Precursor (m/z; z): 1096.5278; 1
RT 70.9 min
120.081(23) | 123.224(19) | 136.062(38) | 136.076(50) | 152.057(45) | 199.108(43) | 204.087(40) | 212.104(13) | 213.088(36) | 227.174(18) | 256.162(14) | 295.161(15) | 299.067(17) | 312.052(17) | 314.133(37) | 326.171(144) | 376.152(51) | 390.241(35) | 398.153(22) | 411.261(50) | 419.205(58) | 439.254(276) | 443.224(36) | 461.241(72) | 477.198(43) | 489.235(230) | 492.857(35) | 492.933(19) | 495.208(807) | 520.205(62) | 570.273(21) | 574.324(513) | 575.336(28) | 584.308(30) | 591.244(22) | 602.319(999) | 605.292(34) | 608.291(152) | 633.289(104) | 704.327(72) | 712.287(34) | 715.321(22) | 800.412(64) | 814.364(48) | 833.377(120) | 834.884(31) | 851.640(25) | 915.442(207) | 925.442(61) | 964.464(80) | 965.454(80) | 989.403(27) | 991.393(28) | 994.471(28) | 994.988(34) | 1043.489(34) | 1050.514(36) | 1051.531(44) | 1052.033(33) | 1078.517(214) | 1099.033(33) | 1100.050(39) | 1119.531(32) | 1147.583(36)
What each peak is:
136.076  imm(Y)
199.108  internal-PT
213.088  internal-PD
227.174  internal-LL
314.133  internal-PTD
326.171  internal-PDL
376.152  b3
398.153  y3
439.254  internal-PDLL
461.241  a4
477.198  y4-H2O
489.235  b4
495.208  y4
574.324  a5
584.308  b5-H2O
602.319  b5
608.291  y5
800.412  b7
915.442  b8
1078.517  precursor-H2O
Proposed sequence: YPDLLPTDY [99%]
Modifications: none; Chemical formula: C52H73N9O17; Theoretical neutral mass: 1095.5124 Da; Matched intensity: 70%; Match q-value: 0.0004; Protein: Vam6/Vps39-like protein (VPS39, Q96JC1); Location: 383-391; Order not shown by the fragments: Y1-D3

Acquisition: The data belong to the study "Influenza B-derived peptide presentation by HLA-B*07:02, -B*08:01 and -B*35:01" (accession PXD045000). The origin of the sample is Homo sapiens. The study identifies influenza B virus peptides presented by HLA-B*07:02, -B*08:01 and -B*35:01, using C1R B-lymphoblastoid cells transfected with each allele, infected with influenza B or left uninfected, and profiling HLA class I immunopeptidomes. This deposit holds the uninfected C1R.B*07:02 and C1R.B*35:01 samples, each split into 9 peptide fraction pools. The sample: strain: C1R.B*35:01; material: B-lymphoblastoid cells; genotype: transfected with HLA-B*35:01; treatment: uninfected; extract: HLA class I peptides immunopurified with W6/32 antibody; fraction: pool 5. A protease was not used on the sample before the peptides were measured. Instrument | Q Exactive.